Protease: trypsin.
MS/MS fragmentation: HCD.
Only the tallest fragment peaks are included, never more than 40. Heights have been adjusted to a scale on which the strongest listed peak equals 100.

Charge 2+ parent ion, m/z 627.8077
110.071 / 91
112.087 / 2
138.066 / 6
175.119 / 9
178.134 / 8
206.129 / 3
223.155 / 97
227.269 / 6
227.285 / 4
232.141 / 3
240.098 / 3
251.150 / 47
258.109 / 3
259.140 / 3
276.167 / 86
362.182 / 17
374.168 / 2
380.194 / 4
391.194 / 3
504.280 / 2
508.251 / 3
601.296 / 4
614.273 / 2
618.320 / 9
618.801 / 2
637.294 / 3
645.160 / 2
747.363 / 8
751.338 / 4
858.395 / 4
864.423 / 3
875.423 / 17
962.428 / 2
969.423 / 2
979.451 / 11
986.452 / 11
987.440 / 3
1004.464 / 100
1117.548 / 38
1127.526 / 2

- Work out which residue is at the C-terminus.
  Arginine [R].

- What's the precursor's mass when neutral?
  1253.601 Da, calculated as (m/z − 1.00728) × 2.

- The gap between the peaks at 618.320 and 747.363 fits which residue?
  Gap: 129.043 | Match: glutamate (E) | Residue mass: 129.043

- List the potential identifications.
  HIEQENIDTR
Certainty: secure, 99%

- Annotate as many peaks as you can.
  1004.46 y8 | 223.16 a2 | 110.07 immonium H | 276.17 y2 | 251.15 b2 | 1117.55 y9 | 362.18 b3-H2O | 875.42 y7 | 979.45 b8 | 986.45 y8-H2O | 175.12 y1 | 618.32 y5 | 747.36 y6 | 751.34 b6 | 380.19 b3 | 601.30 y5-NH3 | 858.40 y7-NH3 | 391.19 y3 | 259.14 y2-NH3 | 508.25 b4 | 987.44 y8-NH3 | 258.11 internal-EQ | 637.29 b5 | 240.10 internal-EQ-H2O | 864.42 b7 | 618.80 p-H2O^2+ | 962.43 b8-NH3 | 374.17 y3-NH3 | 504.28 y4 | 112.09 immonium R-NH3

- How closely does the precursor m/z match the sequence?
  The computed m/z is 627.8073; the error is therefore +0.7 ppm.

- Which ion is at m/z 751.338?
  The peak at m/z 751.338 is assigned to b6, which represents the first 6 residues (HIEQEN), charge 1+.

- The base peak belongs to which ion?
  mz=1004.464; ion=y8; description=the last 8 residues (EQENIDTR), charge 1+

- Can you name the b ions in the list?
  b2, b3, b4, b5, b6, b7 and b8.